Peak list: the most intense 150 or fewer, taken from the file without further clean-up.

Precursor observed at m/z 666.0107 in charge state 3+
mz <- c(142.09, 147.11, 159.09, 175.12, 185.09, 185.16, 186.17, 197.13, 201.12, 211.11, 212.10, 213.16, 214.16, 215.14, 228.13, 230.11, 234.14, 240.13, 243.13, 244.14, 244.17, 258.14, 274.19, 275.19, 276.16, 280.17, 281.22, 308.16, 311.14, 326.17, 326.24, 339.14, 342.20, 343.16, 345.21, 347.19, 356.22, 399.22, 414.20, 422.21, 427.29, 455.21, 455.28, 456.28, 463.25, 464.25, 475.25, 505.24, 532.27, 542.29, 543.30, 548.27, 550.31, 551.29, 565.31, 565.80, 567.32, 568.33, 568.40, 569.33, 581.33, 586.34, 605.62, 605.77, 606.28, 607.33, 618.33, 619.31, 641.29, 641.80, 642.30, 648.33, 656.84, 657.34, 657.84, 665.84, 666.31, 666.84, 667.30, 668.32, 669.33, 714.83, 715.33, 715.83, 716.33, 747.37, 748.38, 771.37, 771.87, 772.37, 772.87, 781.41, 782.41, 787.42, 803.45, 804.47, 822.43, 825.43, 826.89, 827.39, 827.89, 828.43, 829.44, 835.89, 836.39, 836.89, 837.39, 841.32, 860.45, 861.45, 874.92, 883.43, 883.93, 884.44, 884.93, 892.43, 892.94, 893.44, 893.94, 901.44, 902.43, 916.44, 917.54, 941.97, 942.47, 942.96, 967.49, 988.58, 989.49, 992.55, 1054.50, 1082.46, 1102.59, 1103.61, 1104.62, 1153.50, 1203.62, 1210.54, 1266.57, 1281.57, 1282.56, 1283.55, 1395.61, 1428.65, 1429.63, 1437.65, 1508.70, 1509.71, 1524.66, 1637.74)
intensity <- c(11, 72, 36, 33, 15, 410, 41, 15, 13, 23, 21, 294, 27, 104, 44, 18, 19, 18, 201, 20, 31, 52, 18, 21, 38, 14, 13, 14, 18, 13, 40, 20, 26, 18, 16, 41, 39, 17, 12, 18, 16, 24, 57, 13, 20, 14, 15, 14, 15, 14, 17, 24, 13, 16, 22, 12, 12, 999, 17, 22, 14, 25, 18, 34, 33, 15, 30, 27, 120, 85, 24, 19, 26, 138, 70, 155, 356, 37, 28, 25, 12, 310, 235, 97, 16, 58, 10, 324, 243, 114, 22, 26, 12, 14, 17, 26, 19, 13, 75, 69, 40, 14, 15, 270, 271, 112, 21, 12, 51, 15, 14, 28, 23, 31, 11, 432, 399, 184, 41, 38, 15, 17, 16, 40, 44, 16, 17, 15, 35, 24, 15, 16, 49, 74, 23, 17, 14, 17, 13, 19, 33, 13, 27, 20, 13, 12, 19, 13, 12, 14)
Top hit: LVIEIFADH[Carbamidomethyl]PGQSGGAAEK
Confidence: highly likely, 85%
Other possibilities: another sequence or form (less likely, 15%)
Mass error: +2.1 ppm; Explained intensity: 60%; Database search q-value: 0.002; Protein match: Myosin heavy chain, muscle (PSYICH_LOCUS1747, A0A9P0CBR1); Location: 616-634; Taxon: Psylliodes chrysocephalus; Observed mass: 1995.010 Da
Peak annotations: 892.43 y17 2+, 185.16 a2, 892.94 y17 2+ 13C, 771.37 y15 2+, 714.83 y14 2+, 213.16 b2, 836.39 y16 2+ 13C, 835.89 y16 2+, 771.87 y15 2+ 13C, 715.33 y14 2+ 13C, 243.13 IE internal, 893.44 y17 2+ 13C2, 641.29 y13 2+, 772.37 y15 2+ 13C2, 836.89 y16 2+ 13C2, 215.14 IE-CO internal, 715.83 y14 2+ 13C2, 641.80 y13 2+ 13C, 826.89 y16-H2O 2+, 147.11 y1, 827.39 y16-H2O 2+ 13C, 455.28 b4, 258.14 y2-H2O, 942.47 y18 2+ 13C, 347.19 y3, 893.94 y17 2+ 13C3, 186.17 a2 13C, 827.89 y16-H2O 2+ 13C2, 326.24 b3, 941.97 y18 2+, 356.22 IEI internal, 901.44 y10, 276.16 y2, 605.77 y12 2+, 606.28 y12 2+ 13C, 884.44 y10-H2O 13C, 883.43 y10-H2O, 619.31 y7, 214.16 b2 13C, 342.20 VIE internal, 642.30 y13 2+ 13C2, 548.27 y11 2+, 772.87 y15 2+ 13C3, 837.39 y16 2+ 13C3, 1428.65 y14, 244.14 IE internal 13C, 1281.57 y13, 1210.54 y12, 716.33 y14 2+ 13C3, 427.29 a4, 475.25 y5, 532.27 y6, 456.28 b4 13C

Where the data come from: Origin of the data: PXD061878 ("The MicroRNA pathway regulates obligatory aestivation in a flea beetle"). The sample comes from Psylliodes chrysocephalus. The sample: material: whole body, adult females (pool of 4). The digesting enzyme was trypsin. Data were collected with HCD fragmentation on Q Exactive.